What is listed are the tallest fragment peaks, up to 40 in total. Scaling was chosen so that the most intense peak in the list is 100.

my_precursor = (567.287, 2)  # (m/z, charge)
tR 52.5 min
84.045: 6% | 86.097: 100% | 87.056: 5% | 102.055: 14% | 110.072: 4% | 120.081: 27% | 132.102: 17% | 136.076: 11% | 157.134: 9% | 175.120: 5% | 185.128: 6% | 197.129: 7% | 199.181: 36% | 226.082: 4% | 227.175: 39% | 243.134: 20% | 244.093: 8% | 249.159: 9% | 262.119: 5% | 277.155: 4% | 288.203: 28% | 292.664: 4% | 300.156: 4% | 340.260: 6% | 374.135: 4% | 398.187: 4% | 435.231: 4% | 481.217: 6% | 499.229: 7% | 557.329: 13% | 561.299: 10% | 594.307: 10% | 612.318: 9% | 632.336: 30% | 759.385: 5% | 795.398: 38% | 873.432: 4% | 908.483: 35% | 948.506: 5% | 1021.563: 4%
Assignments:
* 132.102 = y1 +L
* 398.187 = b3 +LM(ox)H
* 499.229 = b4 +T
* 612.318 = b5 +I
* 759.385 = b6 +F
* 873.432 = b7 +N
* 243.134 = y2-H2O
* 197.129 = b2-CH4SO
* 481.217 = b4-H2O
* 594.307 = b5-H2O
* 84.045 = Imm-E-H2O
* 86.097 = Imm-L/I
* 87.056 = Imm-N
* 102.055 = Imm-E
* 110.072 = Imm-H
* 120.081 = Imm-F
First choice: LM(ox)HTIFNEL - firm
Elemental formula: C51H80N12O15S
Calculated monoisotopic mass: 1132.5587 Da
Share of listed intensity explained: 44%
Bond coverage: 6 of 8
Neutral mass: 1132.559 Da
Residues the ladder does not order: L1-H3

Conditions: Species of origin: Maribacter sp. MAR_2009_72. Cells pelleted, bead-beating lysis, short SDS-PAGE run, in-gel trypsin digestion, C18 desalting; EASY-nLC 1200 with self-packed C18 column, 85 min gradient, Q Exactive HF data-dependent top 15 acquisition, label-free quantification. The sample: strain: MAR_2009_72 (DSM 29384); material: cells; medium: HaHa_100V with 0.3 g/L casamino acids; treatment: galactose; dose: 2 g/L; time: harvest at OD600 0.25. The peptides come from proteins digested with trypsin. Fragmentation: HCD; instrument: Q Exactive HF.